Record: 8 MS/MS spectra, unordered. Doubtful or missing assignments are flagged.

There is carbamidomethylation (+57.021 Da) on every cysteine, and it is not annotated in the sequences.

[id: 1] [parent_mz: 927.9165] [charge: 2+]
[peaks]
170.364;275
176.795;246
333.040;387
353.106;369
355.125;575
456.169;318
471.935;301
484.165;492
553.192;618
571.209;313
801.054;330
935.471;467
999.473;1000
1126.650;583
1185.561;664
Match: (pyro)-QNEESVSVGEVMAM(ox)FAK
How sure: 50%
Competing matches: (pyro)-QNEESVSVGEVM(ox)AMFAK [40%]
The doubt is over which residue is modified.
Precursor neutral mass: 1853.818 Da
Annotated peaks (top candidate):
ion	m/z
b3	355.125
b4	484.165
b5-H2O	553.192
b5	571.209
y9-CH4SO	935.471
y9	999.473
y11	1185.561

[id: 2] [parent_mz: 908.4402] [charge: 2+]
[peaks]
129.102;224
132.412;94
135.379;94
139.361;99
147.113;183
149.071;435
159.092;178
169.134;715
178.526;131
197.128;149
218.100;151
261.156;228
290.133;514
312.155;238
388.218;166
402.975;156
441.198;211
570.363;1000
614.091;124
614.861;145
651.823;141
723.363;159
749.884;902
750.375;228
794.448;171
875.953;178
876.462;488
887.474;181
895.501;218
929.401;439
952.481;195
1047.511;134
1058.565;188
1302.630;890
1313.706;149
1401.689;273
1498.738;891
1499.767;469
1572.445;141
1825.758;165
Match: WMPVDEYTSHPLVNK
How sure: 99%
Formula: C83H122N20O24S
Theoretical neutral mass: 1814.8662 Da
Backbone bonds with an ion: 9 of 14
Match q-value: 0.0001
Precursor neutral mass: 1814.866 Da
Annotated peaks:
ion	m/z
y1-H2O	129.102
y1	147.113
Imm-W	159.092
internal-PV-CO	169.134
internal-PV	197.128
y2	261.156
a2	290.133
internal-PVD	312.155
internal-PVDE	441.198
y5	570.363
y11^2	651.823
y13^2	749.884
y7	794.448
y8	895.501
y9	1058.565
y11	1302.630
y12	1401.689
y13	1498.738

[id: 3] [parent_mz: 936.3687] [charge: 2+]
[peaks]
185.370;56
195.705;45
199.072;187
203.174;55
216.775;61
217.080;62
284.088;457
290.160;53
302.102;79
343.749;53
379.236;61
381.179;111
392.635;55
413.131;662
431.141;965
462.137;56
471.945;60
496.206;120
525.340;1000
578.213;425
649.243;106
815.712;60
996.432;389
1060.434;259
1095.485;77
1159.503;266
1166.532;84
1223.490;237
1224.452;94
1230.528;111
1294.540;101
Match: (ac)-GDSEFAYGSSM(ox)SVDSM(ox)K
How sure: 90%
Formula: C76H114N18O33S2
Theoretical neutral mass: 1870.7237 Da
Backbone bonds with an ion: 7 of 16
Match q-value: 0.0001
Precursor neutral mass: 1870.723 Da
Annotated peaks:
ion	m/z
b3-H2O	284.088
b3	302.102
y3	381.179
b4-H2O	413.131
b4	431.141
y4	496.206
b5	578.213
b6	649.243
y10-CH4SO	996.432
y10	1060.434
y11	1223.490
y12-CH4SO	1230.528
y12	1294.540

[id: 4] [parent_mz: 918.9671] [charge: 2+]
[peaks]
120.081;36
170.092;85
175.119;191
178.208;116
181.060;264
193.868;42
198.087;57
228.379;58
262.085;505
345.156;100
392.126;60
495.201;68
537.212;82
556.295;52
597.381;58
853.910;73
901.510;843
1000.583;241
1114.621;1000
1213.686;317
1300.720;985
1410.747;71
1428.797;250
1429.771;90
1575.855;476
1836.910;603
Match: NM(ox)FQSVNVGSLEQVIR
How sure: 99%
Formula: C78H129N23O26S
Theoretical neutral mass: 1835.9200 Da
Backbone bonds with an ion: 7 of 15
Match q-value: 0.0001
Precursor neutral mass: 1835.920 Da
Annotated peaks:
ion	m/z
Imm-F	120.081
y1	175.119
b2-CH4SO	198.087
b2	262.085
b3-CH4SO	345.156
b3-NH3	392.126
b4	537.212
y8	901.510
y9	1000.583
y10	1114.621
y11	1213.686
y12	1300.720
y14	1575.855

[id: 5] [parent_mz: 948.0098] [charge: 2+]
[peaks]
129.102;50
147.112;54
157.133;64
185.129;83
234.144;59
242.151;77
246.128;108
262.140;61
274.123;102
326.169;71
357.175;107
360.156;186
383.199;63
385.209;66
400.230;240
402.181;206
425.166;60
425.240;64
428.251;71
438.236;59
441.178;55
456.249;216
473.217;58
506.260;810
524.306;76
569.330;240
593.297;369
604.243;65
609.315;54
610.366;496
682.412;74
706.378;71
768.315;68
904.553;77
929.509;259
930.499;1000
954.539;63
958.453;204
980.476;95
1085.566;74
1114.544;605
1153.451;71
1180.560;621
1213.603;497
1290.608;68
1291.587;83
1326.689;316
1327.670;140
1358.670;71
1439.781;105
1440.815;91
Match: ALGDVLIVGVHTDEEISK
How sure: 99%
Formula: C83H139N21O29
Theoretical neutral mass: 1894.0048 Da
Backbone bonds with an ion: 10 of 17
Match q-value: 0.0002
Precursor neutral mass: 1894.005 Da
Annotated peaks:
ion	m/z
y1-H2O	129.102
y1	147.112
a2	157.133
b2	185.129
y2	234.144
b3	242.151
b4	357.175
internal-LGDV	385.209
a5	428.251
b5-H2O	438.236
b5	456.249
b6	569.330
b7	682.412
y8	958.453
y10	1114.544
y11	1213.603
y12	1326.689
y13	1439.781

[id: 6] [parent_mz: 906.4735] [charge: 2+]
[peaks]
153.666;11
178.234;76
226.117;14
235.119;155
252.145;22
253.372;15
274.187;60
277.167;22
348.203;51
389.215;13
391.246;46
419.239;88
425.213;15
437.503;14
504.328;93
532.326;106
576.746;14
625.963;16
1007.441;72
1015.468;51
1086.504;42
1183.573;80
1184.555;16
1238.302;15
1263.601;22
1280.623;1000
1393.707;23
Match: LAPHLPPAPSGAAQDDVR
How sure: 90%
Formula: C79H126N24O25
Theoretical neutral mass: 1810.9326 Da
Backbone bonds with an ion: 7 of 17
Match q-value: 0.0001
Precursor neutral mass: 1810.932 Da
Annotated peaks:
ion	m/z
internal-PH	235.119
y2	274.187
internal-PHL	348.203
y3	389.215
a4	391.246
b4	419.239
a5	504.328
b5	532.326
y10	1015.468
y11	1086.504
y12	1183.573
y13-NH3	1263.601
y13	1280.623
y14	1393.707

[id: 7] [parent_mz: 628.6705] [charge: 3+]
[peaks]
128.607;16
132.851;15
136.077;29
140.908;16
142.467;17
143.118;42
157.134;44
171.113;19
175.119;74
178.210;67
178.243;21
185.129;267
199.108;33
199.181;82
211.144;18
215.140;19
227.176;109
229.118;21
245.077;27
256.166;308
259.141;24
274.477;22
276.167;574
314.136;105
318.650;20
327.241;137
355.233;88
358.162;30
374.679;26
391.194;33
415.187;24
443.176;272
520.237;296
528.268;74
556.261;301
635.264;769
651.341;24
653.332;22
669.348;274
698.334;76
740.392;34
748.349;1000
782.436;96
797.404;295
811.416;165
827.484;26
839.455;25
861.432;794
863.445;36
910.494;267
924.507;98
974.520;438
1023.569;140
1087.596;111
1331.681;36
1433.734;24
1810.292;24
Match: LAAVPTDELLLLDEDTR
How sure: 99%
Formula: C82H138N20O30
Theoretical neutral mass: 1882.9888 Da
Backbone bonds with an ion: 13 of 16
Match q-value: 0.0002
Precursor neutral mass: 1882.990 Da
Annotated peaks:
ion	m/z
internal-AV-CO	143.118
a2	157.134
internal-AV	171.113
y1	175.119
b2	185.129
internal-PT	199.108
internal-LL-CO	199.181
internal-LL	227.176
internal-LD	229.118
internal-DE	245.077
b3	256.166
y2-NH3	259.141
y2	276.167
internal-PTD	314.136
a4	327.241
b4	355.233
internal-DEL	358.162
y6^2	374.679
y3	391.194
internal-PTDE	443.176
y4	520.237
internal-PTDEL	556.261
y5	635.264
internal-PTDELL	669.348
y6	748.349
b8	797.404
y7	861.432
b9	910.494
y8	974.520
b10	1023.569
y9	1087.596
y11	1331.681

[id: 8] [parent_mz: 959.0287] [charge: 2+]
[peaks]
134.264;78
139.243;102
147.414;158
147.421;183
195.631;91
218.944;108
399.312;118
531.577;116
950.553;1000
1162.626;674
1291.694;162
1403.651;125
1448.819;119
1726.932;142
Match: LLATAGVEPDPFTIAVFR
How sure: 60%
Competing matches: anything else [40%]
Precursor neutral mass: 1916.043 Da
Annotated peaks:
ion	m/z
y8	950.553
y10	1162.626
y11	1291.694

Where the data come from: Species listed for the study: Spodoptera frugiperda and Trichoplusia ni. Protease used: trypsin. Processing: isotope clusters collapsed and converted to charge 1; other peaks left as measured.